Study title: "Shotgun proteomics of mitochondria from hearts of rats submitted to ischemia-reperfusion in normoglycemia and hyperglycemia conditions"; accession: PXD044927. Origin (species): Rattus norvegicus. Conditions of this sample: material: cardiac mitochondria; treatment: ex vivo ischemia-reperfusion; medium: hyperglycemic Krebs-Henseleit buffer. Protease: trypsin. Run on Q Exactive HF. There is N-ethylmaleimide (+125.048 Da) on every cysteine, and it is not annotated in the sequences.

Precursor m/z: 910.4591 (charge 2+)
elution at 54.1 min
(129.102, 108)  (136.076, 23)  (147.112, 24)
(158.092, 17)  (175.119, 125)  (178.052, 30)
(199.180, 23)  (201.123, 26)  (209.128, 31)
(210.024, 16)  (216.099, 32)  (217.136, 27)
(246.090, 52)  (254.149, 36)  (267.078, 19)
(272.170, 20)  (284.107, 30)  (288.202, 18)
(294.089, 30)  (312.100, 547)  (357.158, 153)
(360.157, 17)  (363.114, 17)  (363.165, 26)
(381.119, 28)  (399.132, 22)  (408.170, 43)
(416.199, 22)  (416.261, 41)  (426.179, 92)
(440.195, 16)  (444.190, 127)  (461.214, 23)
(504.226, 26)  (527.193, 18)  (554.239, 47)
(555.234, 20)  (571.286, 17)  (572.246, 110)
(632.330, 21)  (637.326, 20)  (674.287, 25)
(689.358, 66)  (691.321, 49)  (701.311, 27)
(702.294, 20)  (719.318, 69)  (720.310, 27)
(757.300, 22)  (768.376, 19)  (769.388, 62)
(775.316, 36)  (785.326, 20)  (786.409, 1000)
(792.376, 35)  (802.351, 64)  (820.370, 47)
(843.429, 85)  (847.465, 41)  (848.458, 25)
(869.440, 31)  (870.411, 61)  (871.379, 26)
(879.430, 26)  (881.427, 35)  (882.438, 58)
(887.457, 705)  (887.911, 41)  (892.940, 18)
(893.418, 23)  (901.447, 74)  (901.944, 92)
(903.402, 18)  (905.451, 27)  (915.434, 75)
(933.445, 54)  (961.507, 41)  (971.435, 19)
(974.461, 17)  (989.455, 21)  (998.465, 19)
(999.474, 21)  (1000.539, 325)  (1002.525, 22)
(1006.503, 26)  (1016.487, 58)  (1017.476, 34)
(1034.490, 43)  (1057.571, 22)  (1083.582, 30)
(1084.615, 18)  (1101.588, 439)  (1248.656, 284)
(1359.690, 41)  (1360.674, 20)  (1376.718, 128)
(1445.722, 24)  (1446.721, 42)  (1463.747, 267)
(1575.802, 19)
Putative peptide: CKSQFTITPGSEQIR, 90%
PTMs: only the fixed ones
Precursor error: +5.6 ppm
Intensity explained: 70%
Protein match: Aconitate hydratase, mitochondrial (Aco2, Q9ER34)
Residues: 410-424
Protein's organism: Rattus norvegicus
Observed mass: 1818.904 Da
Peak annotations: y1 +R = 175.119, y2 +I = 288.202, y3 +Q = 416.261, y5 +SE = 632.330, y6 +G = 689.358, y7 +P = 786.409, y8 +T = 887.457, y9 +I = 1000.539, y10 +T = 1101.588, y11 +F = 1248.656, y12 +Q = 1376.718, y13 +S = 1463.747, b2 +CK = 357.158, b3 +S = 444.190, b4 +Q = 572.246, b5 +F = 719.318, b6 +T = 820.370, b7 +I = 933.445, b8 +T = 1034.490, y1-NH3 = 158.092, y7-NH3 = 769.388, y8-H2O = 869.440, y10-H2O = 1083.582, y12-NH3 = 1359.690, y13-H2O = 1445.722, y13-NH3 = 1446.721, b3-H2O = 426.179, b4-H2O = 554.239, b5-H2O = 701.311, b5-NH3 = 702.294, b6-H2O = 802.351, b7-H2O = 915.434, b8-H2O = 1016.487, b8-NH3 = 1017.476, a3 = 416.199, a5 = 691.321, a7 = 905.451, a8 = 1006.503, precursor-H2O(2+) = 901.447, precursor-NH3(2+) = 901.944, SQ internal = 216.099, SQF internal = 363.165